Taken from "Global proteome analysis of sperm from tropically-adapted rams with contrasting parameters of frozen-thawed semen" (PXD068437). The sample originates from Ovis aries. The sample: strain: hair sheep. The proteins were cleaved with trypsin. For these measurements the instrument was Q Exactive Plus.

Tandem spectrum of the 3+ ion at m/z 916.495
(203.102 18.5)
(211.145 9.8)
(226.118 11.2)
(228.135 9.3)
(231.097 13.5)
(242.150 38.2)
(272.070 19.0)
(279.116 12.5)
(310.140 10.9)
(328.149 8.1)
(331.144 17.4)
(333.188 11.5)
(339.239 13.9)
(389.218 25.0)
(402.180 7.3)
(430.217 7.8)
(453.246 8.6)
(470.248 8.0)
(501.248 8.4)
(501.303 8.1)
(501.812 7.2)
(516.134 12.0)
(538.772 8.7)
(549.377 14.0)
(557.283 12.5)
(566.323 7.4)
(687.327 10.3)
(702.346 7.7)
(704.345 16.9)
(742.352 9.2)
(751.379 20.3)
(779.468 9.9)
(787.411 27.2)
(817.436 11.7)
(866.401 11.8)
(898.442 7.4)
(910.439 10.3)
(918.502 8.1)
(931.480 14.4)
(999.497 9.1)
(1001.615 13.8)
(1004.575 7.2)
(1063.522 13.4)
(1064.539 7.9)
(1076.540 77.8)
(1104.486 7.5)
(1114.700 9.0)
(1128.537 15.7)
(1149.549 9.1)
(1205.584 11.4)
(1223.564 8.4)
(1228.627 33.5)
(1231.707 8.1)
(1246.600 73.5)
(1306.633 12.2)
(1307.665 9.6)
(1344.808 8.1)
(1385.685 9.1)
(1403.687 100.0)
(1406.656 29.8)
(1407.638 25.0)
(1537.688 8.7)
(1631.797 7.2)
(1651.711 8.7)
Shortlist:
#1 TEPIKPIPQLNLPTEPLDC[+57.0215]LTTTR (90%)
Mods: carbamidomethylation on C19
Calculated monoisotopic mass: 2746.4575 Da
Share of listed intensity explained: 36%
Bond coverage: 11 of 23
From protein: Stabilizer of axonemal microtubules 1 (JEQ12_009204, A0A836AFM1)
Position in protein: 354-377
Protein's organism: Ovis aries
Precursor neutral mass: 2746.463 Da
Order not shown by the fragments: T1-E2, I4-I7, P8-Q9, L10-N11, P16-L17, C19-R24
Ions assigned: y12+ at 1403.687, y9+ at 1076.540, y6+ at 751.379, a2+ at 203.102, int. PIKPI at 549.377, int. PIK at 339.239, b2+ at 231.097, y11+ at 1306.633, y7+ at 866.401, y10+ at 1205.584, b3-H2O+ at 310.140, b7+ at 779.468, y12-H2O+ at 1385.685, y9++ at 538.772, int. PQLN at 453.246, b11+ at 1231.707, b3+ at 328.149, y12++ at 702.346, b9+ at 1004.575